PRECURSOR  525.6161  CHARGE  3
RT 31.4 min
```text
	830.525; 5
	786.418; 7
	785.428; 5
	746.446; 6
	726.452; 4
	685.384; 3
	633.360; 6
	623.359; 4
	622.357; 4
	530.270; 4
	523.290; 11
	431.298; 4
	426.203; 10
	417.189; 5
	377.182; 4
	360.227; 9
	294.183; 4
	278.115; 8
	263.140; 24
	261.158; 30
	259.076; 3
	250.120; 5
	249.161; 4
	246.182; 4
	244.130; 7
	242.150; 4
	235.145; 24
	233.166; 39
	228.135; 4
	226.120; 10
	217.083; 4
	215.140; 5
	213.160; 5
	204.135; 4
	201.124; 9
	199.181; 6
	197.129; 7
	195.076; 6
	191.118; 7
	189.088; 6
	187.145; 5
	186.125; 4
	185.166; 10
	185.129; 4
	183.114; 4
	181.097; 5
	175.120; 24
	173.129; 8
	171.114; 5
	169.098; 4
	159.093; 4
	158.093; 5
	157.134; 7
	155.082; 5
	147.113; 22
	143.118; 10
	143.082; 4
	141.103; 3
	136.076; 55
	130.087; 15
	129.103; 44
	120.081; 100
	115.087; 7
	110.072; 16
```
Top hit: AAVYNYFISDGVKK
Conf.: 90%
Chemical formula: C74H111N17O21; Precursor error: +7.9 ppm; Share of listed intensity explained: 39%; Cleavages seen: 6 of 13; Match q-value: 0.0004; Source protein: Complement C3 (C3, P12387); Position in protein: 919-932; Observed mass: 1573.826 Da
Annotated peaks: 115.087 [a2]; 120.081 [immonium F]; 129.103 [y1-H2O]; 130.087 [y1-NH3]; 136.076 [immonium Y]; 143.082 [b2]; 147.113 [y1]; 242.150 [b3]; 377.182 [int. VYN]; 431.298 [y4]; 633.360 [y6]; 746.446 [y7]

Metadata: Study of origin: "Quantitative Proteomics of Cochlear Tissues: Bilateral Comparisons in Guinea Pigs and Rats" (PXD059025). Species in the dataset: Rattus norvegicus and Cavia porcellus. Recorded for this sample: run type: fraction series; material: cochlea (whole tissue); health: healthy; extract: SDS-PAGE in-gel trypsin digest; fraction: gel slice 3. The proteins were cleaved with trypsin. Fragmentation was carried out by HCD, with Q Exactive as the instrument.